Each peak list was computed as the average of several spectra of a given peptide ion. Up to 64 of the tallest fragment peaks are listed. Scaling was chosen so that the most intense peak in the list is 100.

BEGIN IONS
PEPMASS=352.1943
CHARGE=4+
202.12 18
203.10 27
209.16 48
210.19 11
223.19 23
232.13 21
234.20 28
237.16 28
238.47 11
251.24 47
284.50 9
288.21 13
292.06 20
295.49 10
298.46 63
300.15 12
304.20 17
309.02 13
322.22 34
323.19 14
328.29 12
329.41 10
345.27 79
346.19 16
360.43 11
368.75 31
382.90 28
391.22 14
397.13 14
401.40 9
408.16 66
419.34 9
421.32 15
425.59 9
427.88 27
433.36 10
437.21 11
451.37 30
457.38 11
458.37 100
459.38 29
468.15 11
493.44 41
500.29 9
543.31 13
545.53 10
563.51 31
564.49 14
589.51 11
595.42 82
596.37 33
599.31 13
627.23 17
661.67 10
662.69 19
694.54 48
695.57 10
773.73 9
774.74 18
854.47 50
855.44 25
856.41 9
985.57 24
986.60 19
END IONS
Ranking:
* AIHVMC(+57.02)VHLGLR [high, 99%]
Bond coverage: 9 of 11; Protein's organism: Escherichia coli; Order taken from the database: A1-I2, L11-R12
Fragment annotation: 288.21 (y2), 298.46 (y5 2+), 304.20 (b3-H2O), 322.22 (b3), 345.27 (y3), 408.16 (y10 3+), 421.32 (b4), 427.88 (y7 2+), 458.37 (y4), 459.38 (y4 iso1), 493.44 (y8 2+), 595.42 (y5), 596.37 (y5 iso1), 694.54 (y6), 695.57 (y6 iso1), 854.47 (y7), 855.44 (y7 iso1), 985.57 (y8), 986.60 (y8 iso1)

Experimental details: The sample comes from Escherichia coli. Fragmentation used: HCD. Fragments were measured at unit resolution, so match them within 0.5 m/z.